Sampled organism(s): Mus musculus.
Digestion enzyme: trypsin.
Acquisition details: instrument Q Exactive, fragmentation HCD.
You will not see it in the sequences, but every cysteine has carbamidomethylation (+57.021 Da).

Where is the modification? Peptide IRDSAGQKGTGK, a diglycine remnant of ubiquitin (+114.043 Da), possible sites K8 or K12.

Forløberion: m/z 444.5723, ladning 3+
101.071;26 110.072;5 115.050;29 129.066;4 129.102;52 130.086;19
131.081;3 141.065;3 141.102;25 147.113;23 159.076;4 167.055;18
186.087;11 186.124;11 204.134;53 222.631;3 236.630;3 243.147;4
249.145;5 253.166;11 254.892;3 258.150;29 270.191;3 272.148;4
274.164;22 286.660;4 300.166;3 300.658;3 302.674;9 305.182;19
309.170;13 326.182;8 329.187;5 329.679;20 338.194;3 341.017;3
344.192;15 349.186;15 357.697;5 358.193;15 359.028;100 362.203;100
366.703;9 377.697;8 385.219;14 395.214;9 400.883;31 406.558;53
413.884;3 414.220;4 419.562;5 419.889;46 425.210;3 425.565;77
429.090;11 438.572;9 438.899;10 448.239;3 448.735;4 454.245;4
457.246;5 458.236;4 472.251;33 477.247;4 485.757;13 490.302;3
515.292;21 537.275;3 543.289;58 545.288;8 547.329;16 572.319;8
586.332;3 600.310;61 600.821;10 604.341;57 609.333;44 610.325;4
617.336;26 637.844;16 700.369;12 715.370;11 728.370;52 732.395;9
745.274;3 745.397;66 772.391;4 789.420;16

Ion evidence (y1 at 147.113, y2 at 204.134 and y4 at 362.203) fits K8, not K12. The location is K8: IRDSAGQK(+114.04)GTGK.

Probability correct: 99%
Fragment annotation: y1 +K (147.113), y2 +G (204.134), y3 +T (305.182), y4 +G (362.203), y5 +K(+114.04) (604.341), y5²⁺ (302.674), y6 +Q (732.395), y6²⁺ (366.703), y7 +G (789.420), y7²⁺ (395.214), b2 +IR (270.191), b3 +D (385.219), b4 +S (472.251), b4²⁺ (236.630), b5 +A (543.289), b5²⁺ (272.148), b6 +G (600.310), b6²⁺ (300.658), b7 +Q (728.370), b8²⁺ +K(+114.04) (485.757), y1-H2O (129.102), y1-NH3 (130.086), y2-H2O (186.124), y4-H2O (344.192), y5-H2O (586.332), y6-NH3 (715.370), y6-H2O²⁺ (357.697), y6-NH3²⁺ (358.193), y7-NH3 (772.391), b2-NH3 (253.166), b4-H2O (454.245), b8-NH3²⁺ (477.247), a5 (515.292), a7 (700.369), parent-H2O³⁺ (438.572), parent-NH3³⁺ (438.899), AG internal (129.066), SA-CO internal (131.081), SA-H2O internal (141.065), SA internal (159.076), GQ internal (186.087), K(+114.04)G internal (300.166), K(+114.04)GTG internal (458.236), Q immonium (101.071)